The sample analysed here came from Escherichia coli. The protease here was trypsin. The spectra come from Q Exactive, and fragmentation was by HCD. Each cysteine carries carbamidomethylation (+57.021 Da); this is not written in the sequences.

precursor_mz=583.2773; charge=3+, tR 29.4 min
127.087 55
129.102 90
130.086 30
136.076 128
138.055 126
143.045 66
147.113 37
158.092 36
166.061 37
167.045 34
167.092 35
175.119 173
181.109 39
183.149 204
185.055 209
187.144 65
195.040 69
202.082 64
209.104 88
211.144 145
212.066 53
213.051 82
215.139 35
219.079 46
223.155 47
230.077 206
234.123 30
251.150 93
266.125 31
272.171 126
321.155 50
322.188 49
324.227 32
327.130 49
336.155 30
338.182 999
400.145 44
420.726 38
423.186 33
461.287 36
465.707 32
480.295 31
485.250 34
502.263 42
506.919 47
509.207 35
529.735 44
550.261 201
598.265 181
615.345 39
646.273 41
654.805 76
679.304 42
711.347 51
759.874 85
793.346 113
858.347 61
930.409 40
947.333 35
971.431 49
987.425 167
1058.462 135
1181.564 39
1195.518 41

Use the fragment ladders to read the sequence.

For precursor m/z 583.2773 and charge 3+: neutral mass 1746.810 Da.

The y ladder begins at 19.018 (water plus a proton) and is read from the C-terminus:
y1 175.119: +156.101 = R
y2 338.182: +163.063 = Y
y4 550.261: +212.079 = a gap that may be D + P (this step gives no order)
y5 679.304: +129.043 = E
y6 793.346: +114.042 = N
y7 930.409: +137.063 = H
y8 987.425: +57.016 = G
y9 1058.462: +71.037 = A
y10 1195.518: +137.056 = H
Between the last y ion and the whole peptide (MH+): 552.30 = a gap of unknown composition

b fragments, read from the N-terminus, starting with one proton (1.007):
b2 230.077: +229.070 = a gap that may be D + N (this step gives no order)
b3 327.130: +97.053 = P

Given the precursor mass, the b ion at 327.130 and the y ion at 1195.518 break bonds that are 226.18 apart: tentatively L/I + L/I

These steps get as far as <gap 229.070>P<gap 226.18>HAGHNE<gap 212.079>YR, leaving the gaps open.

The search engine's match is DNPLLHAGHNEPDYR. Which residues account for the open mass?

DN weighs 229.070, for the gap of 229.070.
LL weighs 226.168, for the gap of 226.18.
PD weighs 212.080, for the gap of 212.079.
The whole peptide comes to 1746.807 Da, against 1746.810 measured.

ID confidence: firm, 99%
Fragment annotation: [(175.119, "y1"), (338.182, "y2"), (550.261, "y4"), (679.304, "y5"), (793.346, "y6"), (930.409, "y7"), (465.707, "y7++"), (987.425, "y8"), (1058.462, "y9"), (529.735, "y9++"), (1195.518, "y10"), (598.265, "y10++"), (654.805, "y11++"), (711.347, "y12++"), (759.874, "y13++"), (506.919, "y13+++"), (230.077, "b2"), (327.130, "b3"), (158.092, "y1-NH3"), (321.155, "y2-NH3"), (212.066, "b2-H2O"), (213.051, "b2-NH3"), (423.186, "b4-NH3"), (202.082, "a2"), (181.109, "int(HA-CO)"), (183.149, "int(PL-CO)"), (209.104, "int(HA)"), (211.144, "int(PL)"), (223.155, "int(LH-CO)"), (251.150, "int(LH)"), (266.125, "int(HAG)"), (322.188, "int(LHA)"), (324.227, "int(PLL)"), (461.287, "int(PLLH)"), (136.076, "immonium Y")]